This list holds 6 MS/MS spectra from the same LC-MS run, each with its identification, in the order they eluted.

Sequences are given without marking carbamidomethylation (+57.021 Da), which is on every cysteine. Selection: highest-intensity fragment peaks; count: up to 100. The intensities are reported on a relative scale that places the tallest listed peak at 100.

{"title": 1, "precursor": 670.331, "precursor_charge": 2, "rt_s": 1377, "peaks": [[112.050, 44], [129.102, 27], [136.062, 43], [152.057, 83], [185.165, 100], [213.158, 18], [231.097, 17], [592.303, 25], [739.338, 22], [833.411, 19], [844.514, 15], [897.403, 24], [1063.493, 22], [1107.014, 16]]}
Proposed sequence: VITESAM[+15.9949]ATASSR (90%)
Peak assignments:
185.165: a2
213.158: b2
592.303: y6
739.338: y7
833.411: y9-64
897.403: y9

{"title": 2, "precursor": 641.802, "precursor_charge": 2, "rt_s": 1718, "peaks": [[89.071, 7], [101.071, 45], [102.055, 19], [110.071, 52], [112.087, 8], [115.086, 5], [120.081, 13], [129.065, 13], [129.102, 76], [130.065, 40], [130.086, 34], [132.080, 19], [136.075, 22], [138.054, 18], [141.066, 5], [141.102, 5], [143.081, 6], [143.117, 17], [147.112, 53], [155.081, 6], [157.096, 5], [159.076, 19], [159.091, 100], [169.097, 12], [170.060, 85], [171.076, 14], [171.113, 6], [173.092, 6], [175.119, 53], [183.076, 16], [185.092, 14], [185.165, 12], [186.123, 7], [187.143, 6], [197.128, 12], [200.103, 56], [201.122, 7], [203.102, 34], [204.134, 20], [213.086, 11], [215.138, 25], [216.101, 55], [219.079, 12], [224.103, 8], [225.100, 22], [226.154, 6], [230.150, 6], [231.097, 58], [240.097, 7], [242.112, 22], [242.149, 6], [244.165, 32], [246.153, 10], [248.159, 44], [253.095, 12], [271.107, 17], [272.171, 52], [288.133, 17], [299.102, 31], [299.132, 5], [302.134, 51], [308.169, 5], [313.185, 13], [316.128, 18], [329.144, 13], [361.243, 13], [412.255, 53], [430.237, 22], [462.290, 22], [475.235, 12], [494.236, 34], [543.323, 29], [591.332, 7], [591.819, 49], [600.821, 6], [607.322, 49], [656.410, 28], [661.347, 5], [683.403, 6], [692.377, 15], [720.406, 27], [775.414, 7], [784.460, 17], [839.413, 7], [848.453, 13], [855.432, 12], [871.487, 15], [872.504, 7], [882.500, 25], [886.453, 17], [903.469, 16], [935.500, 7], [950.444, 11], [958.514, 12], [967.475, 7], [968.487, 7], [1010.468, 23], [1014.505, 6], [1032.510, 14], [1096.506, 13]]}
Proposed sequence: WEQM[+15.9949]TETITK (99%)
Peak assignments:
101.071: immonium Q
102.055: immonium E
129.102: y1-18
130.086: y1-17
147.112: y1
159.091: immonium W
230.150: y2-18
248.159: y2
288.133: a2
316.128: b2
361.243: y3
462.290: y4
475.235: y8-18(2+)
591.332: y5
692.377: y6
775.414: y7-64
839.413: y7
903.469: y8-64
950.444: y8-17
967.475: y8
968.487: y8 13C
1032.510: y9-64
1096.506: y9

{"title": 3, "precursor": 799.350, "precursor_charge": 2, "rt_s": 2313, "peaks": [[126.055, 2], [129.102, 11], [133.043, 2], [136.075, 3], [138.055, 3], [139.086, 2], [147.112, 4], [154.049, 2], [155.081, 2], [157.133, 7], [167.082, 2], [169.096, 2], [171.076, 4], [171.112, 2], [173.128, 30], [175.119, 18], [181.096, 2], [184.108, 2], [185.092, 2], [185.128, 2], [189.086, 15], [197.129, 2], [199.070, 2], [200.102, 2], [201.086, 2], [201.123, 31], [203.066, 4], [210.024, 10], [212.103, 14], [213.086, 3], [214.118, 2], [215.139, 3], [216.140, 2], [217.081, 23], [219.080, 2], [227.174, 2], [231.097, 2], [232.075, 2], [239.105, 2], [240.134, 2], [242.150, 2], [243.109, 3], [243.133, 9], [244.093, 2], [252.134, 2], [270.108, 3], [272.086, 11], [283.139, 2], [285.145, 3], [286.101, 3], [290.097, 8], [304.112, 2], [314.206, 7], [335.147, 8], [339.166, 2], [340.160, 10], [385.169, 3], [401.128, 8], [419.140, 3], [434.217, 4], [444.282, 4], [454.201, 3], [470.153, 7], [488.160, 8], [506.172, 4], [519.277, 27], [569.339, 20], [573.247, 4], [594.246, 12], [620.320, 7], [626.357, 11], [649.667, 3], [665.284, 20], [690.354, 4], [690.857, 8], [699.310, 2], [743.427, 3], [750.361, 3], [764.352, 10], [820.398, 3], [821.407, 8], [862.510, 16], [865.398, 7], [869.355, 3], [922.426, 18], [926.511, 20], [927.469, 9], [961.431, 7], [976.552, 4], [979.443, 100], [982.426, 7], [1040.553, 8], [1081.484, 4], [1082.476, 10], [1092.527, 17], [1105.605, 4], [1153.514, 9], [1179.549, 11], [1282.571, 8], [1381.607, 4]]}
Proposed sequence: SESDSIGGTVACVCR (99%)
Peak assignments:
133.043: immonium C(cam)
175.119: y1
189.086: a2
199.070: b2-18
217.081: b2
272.086: int(SDS-18)
286.101: b3-18
290.097: int(SDS)
304.112: b3
335.147: y2
401.128: b4-18
419.140: b4
434.217: y3
488.160: b5-18
506.172: b5
594.246: y4
665.284: y5
764.352: y6
865.398: y7
922.426: y8
961.431: y9-18
979.443: y9
1092.527: y10
1179.549: y11
1381.607: y13
Probably mixed in: SLLEATCAETPSSTK/2 at m/z 797.88, with y1 147.112, b2 201.123, b3 314.206, y5 519.277, y6 620.320, y8 820.398, y10 1081.484

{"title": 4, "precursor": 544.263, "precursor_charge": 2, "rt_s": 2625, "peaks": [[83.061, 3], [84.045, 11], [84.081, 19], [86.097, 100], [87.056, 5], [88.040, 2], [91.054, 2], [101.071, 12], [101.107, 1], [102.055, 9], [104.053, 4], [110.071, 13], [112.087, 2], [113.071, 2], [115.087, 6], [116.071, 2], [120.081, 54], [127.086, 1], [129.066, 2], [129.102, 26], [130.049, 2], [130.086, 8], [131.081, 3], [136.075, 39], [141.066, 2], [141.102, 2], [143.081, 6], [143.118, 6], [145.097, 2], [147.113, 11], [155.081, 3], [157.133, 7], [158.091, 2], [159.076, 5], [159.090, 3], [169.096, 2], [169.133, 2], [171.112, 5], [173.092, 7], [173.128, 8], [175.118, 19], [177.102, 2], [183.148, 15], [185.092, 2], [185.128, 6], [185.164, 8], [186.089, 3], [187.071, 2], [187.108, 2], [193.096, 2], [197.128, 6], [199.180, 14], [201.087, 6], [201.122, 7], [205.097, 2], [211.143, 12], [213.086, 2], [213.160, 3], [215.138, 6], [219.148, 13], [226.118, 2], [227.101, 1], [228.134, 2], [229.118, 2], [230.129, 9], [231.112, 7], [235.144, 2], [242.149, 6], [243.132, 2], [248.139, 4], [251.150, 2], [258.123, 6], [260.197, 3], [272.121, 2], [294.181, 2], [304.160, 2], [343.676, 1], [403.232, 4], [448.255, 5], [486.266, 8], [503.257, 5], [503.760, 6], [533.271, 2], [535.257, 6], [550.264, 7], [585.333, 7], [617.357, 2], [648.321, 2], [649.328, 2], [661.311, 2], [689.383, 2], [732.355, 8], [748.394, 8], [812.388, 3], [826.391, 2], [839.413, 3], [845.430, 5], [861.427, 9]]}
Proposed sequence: QFYVM[+15.9949]VER (99%)
Peak assignments:
84.045: immonium E-18
101.071: a1
102.055: immonium E
104.053: immonium M
112.087: immonium R-17
120.081: immonium F
136.075: immonium Y
158.091: y1-17
175.118: y1
248.139: a2
258.123: b2-18
304.160: y2
403.232: y3
486.266: y4-64
535.257: parent-18(2+)
550.264: y4
585.333: y5-64
649.328: y5
748.394: y6-64
812.388: y6

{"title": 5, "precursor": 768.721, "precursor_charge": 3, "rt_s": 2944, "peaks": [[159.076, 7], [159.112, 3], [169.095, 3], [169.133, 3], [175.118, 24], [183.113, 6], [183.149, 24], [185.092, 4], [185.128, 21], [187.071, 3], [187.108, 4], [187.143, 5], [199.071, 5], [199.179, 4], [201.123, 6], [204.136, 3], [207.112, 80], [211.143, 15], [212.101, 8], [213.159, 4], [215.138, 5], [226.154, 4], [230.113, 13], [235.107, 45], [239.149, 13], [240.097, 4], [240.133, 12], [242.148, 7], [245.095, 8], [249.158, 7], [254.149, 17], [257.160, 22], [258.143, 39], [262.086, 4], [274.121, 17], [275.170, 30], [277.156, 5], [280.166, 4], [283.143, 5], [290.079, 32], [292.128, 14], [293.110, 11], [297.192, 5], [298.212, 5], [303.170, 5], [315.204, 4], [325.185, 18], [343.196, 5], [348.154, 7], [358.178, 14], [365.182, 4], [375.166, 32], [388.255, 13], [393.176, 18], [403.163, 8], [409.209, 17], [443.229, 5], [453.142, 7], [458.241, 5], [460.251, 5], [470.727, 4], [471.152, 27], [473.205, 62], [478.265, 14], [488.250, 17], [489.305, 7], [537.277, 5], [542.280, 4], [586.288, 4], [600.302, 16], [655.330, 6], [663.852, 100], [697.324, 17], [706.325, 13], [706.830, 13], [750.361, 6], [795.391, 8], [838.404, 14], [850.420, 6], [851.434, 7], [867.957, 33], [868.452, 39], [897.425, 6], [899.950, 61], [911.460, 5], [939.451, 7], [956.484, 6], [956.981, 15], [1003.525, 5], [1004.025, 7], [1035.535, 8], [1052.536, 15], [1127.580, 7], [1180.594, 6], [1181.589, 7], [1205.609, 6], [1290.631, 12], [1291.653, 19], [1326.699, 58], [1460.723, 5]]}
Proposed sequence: YAGTLPIM[+15.9949]DPPRADTAETIQK (90%)
Peak assignments:
207.112: a2
212.101: int(AGT-18)
230.113: int(AGT)
235.107: b2
257.160: y2-18
258.143: y2-17
274.121: b3-18
275.170: y2
292.128: b3
325.185: int(TIQ-18)
343.196: int(TIQ)
358.178: int(PIM[+15.9949])
365.182: a4
375.166: b4-18
388.255: y3
393.176: b4
473.205: int(PIM[+15.9949]D)
488.250: b5-18
489.305: y4
537.277: int(PPRAD)
663.852: y12(2+)
851.434: y15(2+)
867.957: y16-64(2+)
868.452: y16-64(2+) 13C
899.950: y16(2+)
956.484: y17(2+)
1003.525: y19-64(2+)
1004.025: y19-64(2+) 13C
1035.535: y19(2+)
1326.699: y12

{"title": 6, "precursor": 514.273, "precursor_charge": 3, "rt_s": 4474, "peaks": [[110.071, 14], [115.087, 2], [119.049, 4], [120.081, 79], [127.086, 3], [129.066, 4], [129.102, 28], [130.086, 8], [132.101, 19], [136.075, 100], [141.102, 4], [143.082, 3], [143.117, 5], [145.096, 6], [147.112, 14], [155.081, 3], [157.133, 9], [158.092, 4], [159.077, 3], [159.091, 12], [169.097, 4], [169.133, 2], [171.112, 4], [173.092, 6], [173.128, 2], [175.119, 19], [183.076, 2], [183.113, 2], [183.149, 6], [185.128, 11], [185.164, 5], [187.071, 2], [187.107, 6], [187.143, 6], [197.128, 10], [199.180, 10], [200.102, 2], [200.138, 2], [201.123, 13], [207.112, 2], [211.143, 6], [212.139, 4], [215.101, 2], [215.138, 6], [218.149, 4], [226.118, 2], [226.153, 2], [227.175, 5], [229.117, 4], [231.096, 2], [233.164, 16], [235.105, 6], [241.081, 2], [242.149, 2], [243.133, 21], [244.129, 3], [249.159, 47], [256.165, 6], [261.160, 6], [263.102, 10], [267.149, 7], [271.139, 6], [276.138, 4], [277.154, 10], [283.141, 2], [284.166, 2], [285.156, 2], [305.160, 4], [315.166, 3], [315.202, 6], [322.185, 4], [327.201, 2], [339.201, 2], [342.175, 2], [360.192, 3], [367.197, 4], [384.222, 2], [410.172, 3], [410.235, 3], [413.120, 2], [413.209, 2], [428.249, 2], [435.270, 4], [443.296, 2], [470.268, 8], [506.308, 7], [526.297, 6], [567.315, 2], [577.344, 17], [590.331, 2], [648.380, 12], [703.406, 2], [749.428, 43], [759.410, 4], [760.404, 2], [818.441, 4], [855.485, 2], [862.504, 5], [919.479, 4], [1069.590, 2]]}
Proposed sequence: IFFDVTDLM[+15.9949]KPAK (99%)
Peak assignments:
120.081: immonium F
129.102: y1-18
130.086: y1-17
147.112: y1
200.138: y2-18
201.123: y2-17
218.149: y2
233.164: a2
261.160: b2
315.202: y3
443.296: y4
590.331: y5
818.441: y7
855.485: y8-64
919.479: y8
1069.590: y10-64

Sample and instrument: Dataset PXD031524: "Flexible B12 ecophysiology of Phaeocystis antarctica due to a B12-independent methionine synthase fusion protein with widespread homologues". The biological source of the sample is Phaeocystis antarctica. The protein sample was treated with trypsin for digestion. The experiment used Q Exactive as its mass spectrometer.